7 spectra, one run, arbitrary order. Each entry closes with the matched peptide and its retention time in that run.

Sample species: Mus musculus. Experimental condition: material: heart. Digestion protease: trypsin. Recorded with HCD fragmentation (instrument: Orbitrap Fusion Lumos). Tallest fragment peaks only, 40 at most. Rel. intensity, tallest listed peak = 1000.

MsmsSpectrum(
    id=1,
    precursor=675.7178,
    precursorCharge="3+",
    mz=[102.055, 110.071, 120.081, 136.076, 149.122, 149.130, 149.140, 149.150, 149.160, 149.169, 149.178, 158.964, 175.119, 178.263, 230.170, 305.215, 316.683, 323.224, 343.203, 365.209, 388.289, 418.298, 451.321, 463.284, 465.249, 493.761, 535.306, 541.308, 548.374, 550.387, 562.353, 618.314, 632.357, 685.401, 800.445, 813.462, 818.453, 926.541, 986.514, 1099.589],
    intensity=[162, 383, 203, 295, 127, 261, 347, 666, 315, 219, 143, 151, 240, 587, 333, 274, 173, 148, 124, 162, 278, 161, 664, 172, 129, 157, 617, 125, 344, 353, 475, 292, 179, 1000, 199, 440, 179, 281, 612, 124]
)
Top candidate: (tmtpro)-TEPPAEGLLQPVNLSR, 0.99
Interpreted peaks: 102.055 = E immonium, 175.119 = y1, 305.215 = whole tag, 343.203 = y6 2+, 535.306 = b2, 632.357 = b3, 685.401 = y6, 800.445 = b5, 813.462 = y7, 926.541 = y8, 986.514 = b7, 1099.589 = b8
RT (min): 69.6

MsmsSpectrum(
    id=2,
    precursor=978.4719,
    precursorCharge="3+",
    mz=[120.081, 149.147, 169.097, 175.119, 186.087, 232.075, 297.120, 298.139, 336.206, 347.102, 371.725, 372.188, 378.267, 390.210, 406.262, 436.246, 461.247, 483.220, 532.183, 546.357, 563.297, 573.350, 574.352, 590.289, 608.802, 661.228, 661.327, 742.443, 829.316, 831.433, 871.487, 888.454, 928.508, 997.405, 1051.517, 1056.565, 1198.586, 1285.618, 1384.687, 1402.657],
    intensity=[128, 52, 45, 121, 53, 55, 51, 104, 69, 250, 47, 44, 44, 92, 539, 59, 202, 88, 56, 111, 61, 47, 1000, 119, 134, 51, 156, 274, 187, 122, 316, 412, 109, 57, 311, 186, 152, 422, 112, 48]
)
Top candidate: (tmtpro)-TPAPAEGQC(cam)ADFVSFYGGLAEASQR, 0.99
Interpreted peaks: 120.081 = F immonium, 169.097 = internal PA, 175.119 = y1, 186.087 = internal GQ, 232.075 = internal C(cam)A, 298.139 = internal PAE, 347.102 = internal C(cam)AD, 378.267 = a1, 390.210 = y3, 406.262 = b1, 461.247 = y4, 483.220 = internal PAEGQ, 546.357 = a3, 574.352 = b3, 590.289 = y5, 661.327 = y6, 742.443 = b5, 831.433 = y8, 871.487 = b6, 888.454 = y9, 928.508 = b7, 1051.517 = y10, 1056.565 = b8, 1198.586 = y11, 1285.618 = y12, 1384.687 = y13, 1402.657 = b11
RT (min): 83.1

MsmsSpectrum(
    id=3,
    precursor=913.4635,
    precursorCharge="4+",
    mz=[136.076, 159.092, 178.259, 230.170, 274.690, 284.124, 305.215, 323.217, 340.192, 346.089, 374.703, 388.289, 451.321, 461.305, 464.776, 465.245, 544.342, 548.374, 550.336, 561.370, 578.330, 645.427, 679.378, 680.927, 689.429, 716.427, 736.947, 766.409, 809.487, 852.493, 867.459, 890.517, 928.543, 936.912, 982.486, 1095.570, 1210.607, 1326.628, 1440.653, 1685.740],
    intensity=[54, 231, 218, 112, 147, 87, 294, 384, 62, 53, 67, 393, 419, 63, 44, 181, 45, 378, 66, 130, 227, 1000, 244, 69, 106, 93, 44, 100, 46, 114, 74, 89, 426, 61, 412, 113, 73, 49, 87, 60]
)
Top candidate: (tmtpro)-C(cam)ITSTDIDDDMNWYQQK(tmtpro)PGEPPK(tmtpro), 0.99
Interpreted peaks: 136.076 = Y immonium, 159.092 = W immonium, 274.690 = y2 2+, 284.124 = internal PGE, 305.215 = whole tag, 323.217 = y3 2+, 346.089 = internal DDD, 451.321 = y1, 464.776 = y6 2+, 465.245 = b1, 548.374 = y2, 550.336 = a2, 561.370 = internal QK(tmtpro), 578.330 = b2, 645.427 = y3, 679.378 = b3, 680.927 = y7 2+, 689.429 = internal QQK(tmtpro), 716.427 = internal K(tmtpro)PGE, 766.409 = b4, 852.493 = internal YQQK(tmtpro), 867.459 = b5, 890.517 = y10 2+, 928.543 = y6, 982.486 = b6, 1095.570 = b7, 1210.607 = b8, 1440.653 = b10, 1685.740 = b12
RT (min): 70.7

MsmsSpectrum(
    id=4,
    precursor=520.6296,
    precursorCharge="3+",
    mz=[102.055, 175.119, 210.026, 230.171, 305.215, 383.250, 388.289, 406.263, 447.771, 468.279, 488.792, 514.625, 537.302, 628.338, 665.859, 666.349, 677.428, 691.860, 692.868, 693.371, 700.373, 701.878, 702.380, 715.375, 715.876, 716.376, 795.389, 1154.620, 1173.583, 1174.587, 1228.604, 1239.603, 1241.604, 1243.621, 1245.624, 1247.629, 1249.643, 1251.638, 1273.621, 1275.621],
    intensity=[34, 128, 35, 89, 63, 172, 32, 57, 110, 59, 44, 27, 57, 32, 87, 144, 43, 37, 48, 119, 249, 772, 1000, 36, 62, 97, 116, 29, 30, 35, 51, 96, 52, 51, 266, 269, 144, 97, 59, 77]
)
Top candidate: (tmtpro)-TMEEASK(tmtpro)R, 0.99
Interpreted peaks: 102.055 = E immonium, 175.119 = y1, 305.215 = whole tag, 383.250 = y4 2+, 406.263 = b1, 447.771 = y5 2+, 514.625 = precursor-H2O 3+, 537.302 = b2, 666.349 = b3, 677.428 = y3-NH3, 795.389 = b4, 1154.620 = y7
RT (min): 17.6

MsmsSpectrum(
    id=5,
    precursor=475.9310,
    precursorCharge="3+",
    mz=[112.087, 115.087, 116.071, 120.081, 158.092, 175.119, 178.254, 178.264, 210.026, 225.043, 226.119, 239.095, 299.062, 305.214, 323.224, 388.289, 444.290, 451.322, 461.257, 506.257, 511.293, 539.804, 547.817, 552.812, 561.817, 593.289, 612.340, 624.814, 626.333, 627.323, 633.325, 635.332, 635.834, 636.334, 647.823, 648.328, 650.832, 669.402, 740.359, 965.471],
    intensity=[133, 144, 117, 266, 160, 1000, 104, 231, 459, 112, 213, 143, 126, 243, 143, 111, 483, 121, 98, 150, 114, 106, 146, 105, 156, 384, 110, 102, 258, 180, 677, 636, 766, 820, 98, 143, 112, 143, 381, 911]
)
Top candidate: (tmtpro)-RPQFSTTER, 0.99
Interpreted peaks: 112.087 = R-NH3 immonium, 120.081 = F immonium, 158.092 = y1-NH3, 175.119 = y1, 305.214 = whole tag, 506.257 = y4, 511.293 = b6 2+, 552.812 = b7-H2O 2+, 561.817 = b7 2+, 593.289 = y5, 626.333 = b8 2+, 669.402 = b3-NH3, 740.359 = y6, 965.471 = y8
RT (min): 17.3

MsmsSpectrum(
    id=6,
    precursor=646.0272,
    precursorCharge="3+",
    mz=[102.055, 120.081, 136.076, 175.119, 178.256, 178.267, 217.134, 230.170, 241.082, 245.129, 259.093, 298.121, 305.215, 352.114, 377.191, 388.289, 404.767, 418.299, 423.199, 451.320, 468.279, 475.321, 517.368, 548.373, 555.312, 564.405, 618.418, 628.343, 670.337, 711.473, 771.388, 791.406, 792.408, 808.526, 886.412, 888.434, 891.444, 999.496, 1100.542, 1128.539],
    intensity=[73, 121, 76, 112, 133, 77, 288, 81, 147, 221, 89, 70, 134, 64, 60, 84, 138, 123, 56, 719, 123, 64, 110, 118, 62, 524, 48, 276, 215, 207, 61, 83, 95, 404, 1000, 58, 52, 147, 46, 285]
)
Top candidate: (tmtpro)-YSDTDIEPFLK(tmtpro), 0.99
Interpreted peaks: 102.055 = E immonium, 120.081 = F immonium, 136.076 = Y immonium, 217.134 = internal PF-CO, 245.129 = internal PF, 305.215 = whole tag, 404.767 = y4 2+, 451.320 = y1, 468.279 = b1, 555.312 = b2, 564.405 = y2, 670.337 = b3, 711.473 = y3, 771.388 = b4, 808.526 = y4, 886.412 = b5, 999.496 = b6, 1100.542 = a7, 1128.539 = b7
RT (min): 75.7

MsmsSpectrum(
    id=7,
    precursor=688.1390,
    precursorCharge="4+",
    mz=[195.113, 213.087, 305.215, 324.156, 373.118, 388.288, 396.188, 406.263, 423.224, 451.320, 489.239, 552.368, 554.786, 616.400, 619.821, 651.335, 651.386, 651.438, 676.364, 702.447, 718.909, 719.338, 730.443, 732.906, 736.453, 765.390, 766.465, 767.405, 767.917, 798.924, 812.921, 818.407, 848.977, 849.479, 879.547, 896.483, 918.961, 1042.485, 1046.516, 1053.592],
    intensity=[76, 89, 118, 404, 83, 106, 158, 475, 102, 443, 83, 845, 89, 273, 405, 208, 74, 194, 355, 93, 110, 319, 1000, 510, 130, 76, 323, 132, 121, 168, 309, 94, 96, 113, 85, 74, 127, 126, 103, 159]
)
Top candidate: (tmtpro)-TPLNPPEPPSNPPEVLDVTK(tmtpro), 0.99
Interpreted peaks: 195.113 = internal PP, 305.215 = whole tag, 324.156 = internal PPE, 396.188 = internal PPSN, 406.263 = b1, 423.224 = internal PPEV, 451.320 = y1, 552.368 = y2, 616.400 = b3, 651.335 = internal PPEVLD, 651.386 = y9 2+, 651.438 = y3, 702.447 = a4, 730.443 = b4, 766.465 = y4, 848.977 = y13 2+, 849.479 = y13 2+ isotope, 879.547 = y5, 1053.592 = b7
RT (min): 74.6